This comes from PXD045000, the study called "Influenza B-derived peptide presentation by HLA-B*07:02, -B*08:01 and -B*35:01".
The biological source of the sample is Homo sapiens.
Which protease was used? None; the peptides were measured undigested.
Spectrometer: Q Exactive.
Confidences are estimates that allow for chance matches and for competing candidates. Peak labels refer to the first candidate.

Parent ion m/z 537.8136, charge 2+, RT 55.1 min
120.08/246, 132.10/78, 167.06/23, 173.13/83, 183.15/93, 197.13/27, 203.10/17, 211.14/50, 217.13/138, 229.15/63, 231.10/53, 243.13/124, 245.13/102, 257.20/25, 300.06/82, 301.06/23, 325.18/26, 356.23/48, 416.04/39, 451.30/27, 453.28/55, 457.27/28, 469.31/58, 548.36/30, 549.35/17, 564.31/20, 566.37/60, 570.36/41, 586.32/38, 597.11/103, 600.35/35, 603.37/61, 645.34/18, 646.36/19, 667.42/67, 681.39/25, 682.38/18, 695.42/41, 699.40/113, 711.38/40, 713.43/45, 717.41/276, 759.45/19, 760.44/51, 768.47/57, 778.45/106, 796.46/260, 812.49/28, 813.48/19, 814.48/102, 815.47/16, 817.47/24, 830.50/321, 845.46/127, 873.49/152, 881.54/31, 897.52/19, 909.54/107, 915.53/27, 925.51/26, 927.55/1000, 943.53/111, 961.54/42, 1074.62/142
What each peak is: 132.10 [y(1)] | 603.37 [y(5)] | 717.41 [y(6)] | 830.50 [y(7)] | 927.55 [y(8)] | 245.13 [b(2)] | 600.35 [b(5)] | 713.43 [b(6)] | 814.48 [b(7)] | 943.53 [b(8)] | 243.13 [y(2)-H2O] | 699.40 [y(6)-H2O] | 812.49 [y(7)-H2O] | 909.54 [y(8)-H2O] | 695.42 [b(6)-H2O] | 925.51 [b(8)-H2O] | 217.13 [a(2)] | 915.53 [a(8)] | 1074.62 [p] | 183.15 [int. PL-CO] | 203.10 [int. TE-CO] | 211.14 [int. PL] | 231.10 [int. TE] | 356.23 [int. LNK] | 453.28 [int. PLNK] | 457.27 [int. NKLT] | 469.31 [int. LNKL] | 566.37 [int. PLNKL] | 667.42 [int. PLNKLT]
ID: FPLNKLTEL
Match confidence: 0.99
Runners-up: -
Modified residues: none; Chemical formula: C51H83N11O14; Calculated monoisotopic mass: 1073.6121 Da; Share of listed intensity explained: 64%; Bond coverage: 8 of 8; Organism: Homo sapiens